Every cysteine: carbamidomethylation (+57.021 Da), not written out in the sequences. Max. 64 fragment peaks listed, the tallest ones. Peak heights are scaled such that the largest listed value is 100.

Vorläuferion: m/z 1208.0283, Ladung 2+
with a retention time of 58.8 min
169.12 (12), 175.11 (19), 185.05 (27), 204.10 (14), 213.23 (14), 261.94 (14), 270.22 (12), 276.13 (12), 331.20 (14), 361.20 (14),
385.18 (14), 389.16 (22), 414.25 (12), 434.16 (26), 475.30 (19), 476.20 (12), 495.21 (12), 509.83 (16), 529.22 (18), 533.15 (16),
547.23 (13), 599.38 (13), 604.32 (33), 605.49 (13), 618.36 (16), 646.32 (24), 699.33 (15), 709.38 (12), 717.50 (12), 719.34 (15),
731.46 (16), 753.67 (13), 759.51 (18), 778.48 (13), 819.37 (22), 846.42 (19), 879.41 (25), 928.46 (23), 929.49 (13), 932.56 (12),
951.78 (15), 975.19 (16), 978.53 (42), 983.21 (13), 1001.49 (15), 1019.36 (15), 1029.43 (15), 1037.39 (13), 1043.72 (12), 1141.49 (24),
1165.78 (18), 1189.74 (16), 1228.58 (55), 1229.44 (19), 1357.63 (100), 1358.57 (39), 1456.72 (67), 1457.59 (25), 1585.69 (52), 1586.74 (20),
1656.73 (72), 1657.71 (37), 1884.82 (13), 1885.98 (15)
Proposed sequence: IVGTCDLAEVESYVCDENGER
Posterior probability: 99%
Elemental formula: C98H155N27O40S2
Calculated mass: 2414.0366 Da
Mass error: +2.3 ppm
Bonds covered: 17 of 20
Taxon: Trypanosoma brucei
Precursor neutral mass: 2414.042 Da
Annotation:
  175.11 y1
  213.23 b2
  270.22 b3
  361.20 y3
  475.30 y4
  604.32 y5
  605.49 y5 isotope
  618.36 a6
  646.32 b6
  719.34 y6
  731.46 a7
  759.51 b7
  879.41 y7
  978.53 y8
  1141.49 y9
  1228.58 y10
  1229.44 y10 isotope
  1357.63 y11
  1358.57 y11 isotope
  1456.72 y12
  1457.59 y12 isotope
  1585.69 y13
  1586.74 y13 isotope
  1656.73 y14
  1657.71 y14 isotope
  1884.82 y16
  1885.98 y16 isotope

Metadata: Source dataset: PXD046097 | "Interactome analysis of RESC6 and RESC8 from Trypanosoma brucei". The sample was taken from Trypanosoma brucei. Recorded for this sample: strain: procyclic form 29-13; material: mitochondrial extract; extract: streptavidin pulldown of biotinylated proteins; genotype: parental (no TurboID). The proteins were cleaved with trypsin. Note that the data were acquired on Orbitrap Fusion Lumos with HCD fragmentation. Expect fragment mass errors of up to 0.5 m/z.